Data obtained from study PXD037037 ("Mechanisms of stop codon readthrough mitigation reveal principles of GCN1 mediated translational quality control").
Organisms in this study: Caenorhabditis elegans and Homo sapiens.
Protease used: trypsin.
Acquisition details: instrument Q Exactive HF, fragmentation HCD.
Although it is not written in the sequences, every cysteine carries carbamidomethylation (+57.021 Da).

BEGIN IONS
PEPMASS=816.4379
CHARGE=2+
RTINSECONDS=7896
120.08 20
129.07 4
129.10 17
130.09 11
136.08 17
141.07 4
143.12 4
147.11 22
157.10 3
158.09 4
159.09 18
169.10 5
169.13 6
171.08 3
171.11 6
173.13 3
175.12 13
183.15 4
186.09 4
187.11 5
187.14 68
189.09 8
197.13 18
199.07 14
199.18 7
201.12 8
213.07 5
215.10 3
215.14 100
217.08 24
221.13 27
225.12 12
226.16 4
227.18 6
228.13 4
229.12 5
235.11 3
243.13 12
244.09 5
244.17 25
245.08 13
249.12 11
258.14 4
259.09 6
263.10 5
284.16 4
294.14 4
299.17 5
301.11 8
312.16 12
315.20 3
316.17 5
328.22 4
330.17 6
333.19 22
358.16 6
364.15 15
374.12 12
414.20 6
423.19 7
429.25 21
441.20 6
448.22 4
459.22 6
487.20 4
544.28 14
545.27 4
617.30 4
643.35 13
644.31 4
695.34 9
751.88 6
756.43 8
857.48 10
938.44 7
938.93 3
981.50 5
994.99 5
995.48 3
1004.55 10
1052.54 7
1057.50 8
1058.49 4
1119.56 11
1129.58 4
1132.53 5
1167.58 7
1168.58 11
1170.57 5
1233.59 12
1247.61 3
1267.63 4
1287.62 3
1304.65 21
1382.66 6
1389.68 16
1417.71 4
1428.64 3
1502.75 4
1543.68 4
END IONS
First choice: TLIGQDFTLVN(+0.98)GGAPK 99%
Mods: deamidation on N11
Elemental formula: C73H118N18O24
Theoretical neutral mass: 1630.8566 Da
Precursor error: +2.8 ppm
Backbone bonds with an ion: 13 of 15
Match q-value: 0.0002
Protein match: Peptidase_M13_N domain-containing protein (nep-17, O45569)
Location: 973-988
Organism: Caenorhabditis elegans
Residues the ladder does not order: T1-L2
Marked peaks: F immonium = 120.08; internal-GA = 129.07; y1-H2O = 129.10; y1-NH3 = 130.09; internal-IG-CO = 143.12; y1 = 147.11; internal-GQ-CO = 158.09; internal-AP = 169.10; internal-IG = 171.11; internal-GQ = 186.09; internal-VN(+0.98)-CO = 187.11; a2 = 187.14; b2-H2O = 197.13; internal-LI-CO = 199.18; internal-VN(+0.98) = 215.10; b2 = 215.14; internal-FT-CO = 221.13; y2-H2O = 226.16; internal-LI = 227.18; internal-DF-CO = 235.11; internal-QD = 244.09; y2 = 244.17; internal-FT = 249.12; internal-DF = 263.10; internal-IGQ = 299.17; internal-GQD = 301.11; y3 = 315.20; b3 = 328.22; internal-DFT = 364.15; internal-IGQD = 414.20; y5 = 429.25; y6 = 544.28; y7 = 643.35; y13-NH3(2+) = 644.31; y8 = 756.43; y9 = 857.48; y10 = 1004.55; y11 = 1119.56; y12 = 1247.61; y13-NH3 = 1287.62; y13 = 1304.65; y14 = 1417.71